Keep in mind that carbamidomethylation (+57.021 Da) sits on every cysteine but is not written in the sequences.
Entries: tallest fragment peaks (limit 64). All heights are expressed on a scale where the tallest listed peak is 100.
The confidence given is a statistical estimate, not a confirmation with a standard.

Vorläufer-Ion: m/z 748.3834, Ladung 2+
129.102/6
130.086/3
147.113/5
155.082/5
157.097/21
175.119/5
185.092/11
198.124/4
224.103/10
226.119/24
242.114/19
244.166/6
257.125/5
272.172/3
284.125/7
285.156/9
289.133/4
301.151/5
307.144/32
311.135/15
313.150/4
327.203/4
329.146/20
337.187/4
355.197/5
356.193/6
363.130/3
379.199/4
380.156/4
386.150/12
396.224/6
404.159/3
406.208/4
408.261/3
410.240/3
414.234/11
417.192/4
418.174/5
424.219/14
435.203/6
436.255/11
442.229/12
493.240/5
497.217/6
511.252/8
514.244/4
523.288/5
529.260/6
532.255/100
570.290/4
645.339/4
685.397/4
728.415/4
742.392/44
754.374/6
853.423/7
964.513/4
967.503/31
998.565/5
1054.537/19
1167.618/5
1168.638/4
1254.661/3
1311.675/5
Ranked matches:
- SPGSLSPQPLPQCK [99%]
Mods: only the fixed ones; Elemental formula: C64H106N18O21S; Mass error: +1.5 ppm; Bond coverage: 11 of 13; Protein match: Pyrin (MEFV, O15553); Residues: 363-376; Species: Homo sapiens; Precursor neutral mass: 1494.752 Da; Order not shown by the fragments: S1-P2, P7-Q8
Assignments:
| m/z | ion |
|---|---|
| 129.10 | y1-H2O |
| 130.09 | y1-NH3 |
| 147.11 | y1 |
| 155.08 | internal-PG |
| 157.10 | a2 |
| 185.09 | b2 |
| 198.12 | internal-PQ-CO |
| 224.10 | b3-H2O |
| 226.12 | internal-PQ |
| 242.11 | b3 |
| 289.13 | y2-H2O |
| 301.15 | a4 |
| 307.14 | y2 |
| 311.14 | b4-H2O |
| 313.15 | internal-SPQ |
| 329.15 | b4 |
| 355.20 | internal-PGSL |
| 386.15 | internal-PQC |
| 414.23 | a5 |
| 417.19 | y3-H2O |
| 418.17 | y3-NH3 |
| 424.22 | b5-H2O |
| 435.20 | y3 |
| 436.26 | internal-PQPL |
| 442.23 | b5 |
| 511.25 | b6-H2O |
| 514.24 | y4-H2O |
| 529.26 | b6 |
| 532.26 | y4 |
| 645.34 | y5 |
| 742.39 | y6 |
| 754.37 | b8 |
| 853.42 | y7-NH3 |
| 964.51 | b10 |
| 967.50 | y8 |
| 1054.54 | y9 |
| 1167.62 | y10 |
| 1254.66 | y11 |
| 1311.68 | y12 |

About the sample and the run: Organism of origin: Homo sapiens. Recorded for this sample: clinical group: histologically normal; time: adult; material: monocytes; extract: basic reversed-phase peptide fractionation; method: basic reversed-phase fractionation, LTQ Orbitrap Elite; fraction: 05. Peptides were produced with trypsin as the protease. Fragmentation = HCD.